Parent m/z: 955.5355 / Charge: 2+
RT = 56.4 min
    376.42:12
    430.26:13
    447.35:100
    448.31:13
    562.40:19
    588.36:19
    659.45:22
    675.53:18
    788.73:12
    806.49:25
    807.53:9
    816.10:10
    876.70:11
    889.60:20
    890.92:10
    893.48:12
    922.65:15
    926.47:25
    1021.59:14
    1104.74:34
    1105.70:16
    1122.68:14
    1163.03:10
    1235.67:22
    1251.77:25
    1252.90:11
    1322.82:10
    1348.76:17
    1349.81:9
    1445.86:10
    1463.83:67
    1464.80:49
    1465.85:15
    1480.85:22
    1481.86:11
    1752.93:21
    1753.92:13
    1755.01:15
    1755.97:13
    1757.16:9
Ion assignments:
* 376.42 = y(1)
* 430.26 = b(2)
* 447.35 = y(2)
* 448.31 = y(2) M+1
* 562.40 = y(3)
* 588.36 = b(4)
* 659.45 = b(5)
* 675.53 = y(4)
* 788.73 = y(5)
* 806.49 = b(6)
* 807.53 = b(6) M+1
* 889.60 = y(6)
* 893.48 = b(7)
* 1021.59 = b(8)
* 1104.74 = y(8)
* 1105.70 = y(8) M+1
* 1122.68 = b(9)
* 1235.67 = b(10)
* 1251.77 = y(9)
* 1252.90 = y(9) M+1
* 1322.82 = y(10)
* 1348.76 = b(11)
* 1349.81 = b(11) M+1
* 1445.86 = b(12)-H2O
* 1463.83 = b(12)
* 1464.80 = b(12) M+1
* 1480.85 = y(12)
* 1481.86 = y(12) M+1
Suggested sequence: [TMT6plex]-AEGTAFSQTILDAK[TMT6plex]
Probability correct: 99%
Next best: none close
Modifications: a TMT 6/10/11-plex tag on the N-terminus and a TMT 6/10/11-plex tag on K14 | Formula: C79[13C]8H142N18[15N]2O27 | Explained intensity: 79% | Bonds covered: 11 of 13 | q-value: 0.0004 | Neutral mass: 1909.056 Da

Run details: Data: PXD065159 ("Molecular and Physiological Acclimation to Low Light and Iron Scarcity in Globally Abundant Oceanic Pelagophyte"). The sample is from Pelagomonas calceolata. Cell pellets lysed, proteins reduced, alkylated, trypsin digested, C18 desalted, TMT10plex labelled with pooled reference channels, five sets fractionated by high-pH C18 and analysed on an LTQ Orbitrap Velos. Sample details: strain: CCMP1756; material: cells; medium: Aquil synthetic seawater; mixed conditions: iron replete, deplete and resupply at high and low light, day and night, plus pooled reference; fraction: 9. Protease for the digest: trypsin. Instrument: LTQ Orbitrap Velos (fragmentation by CID). Fragments were measured at unit resolution, so match them within 0.5 m/z.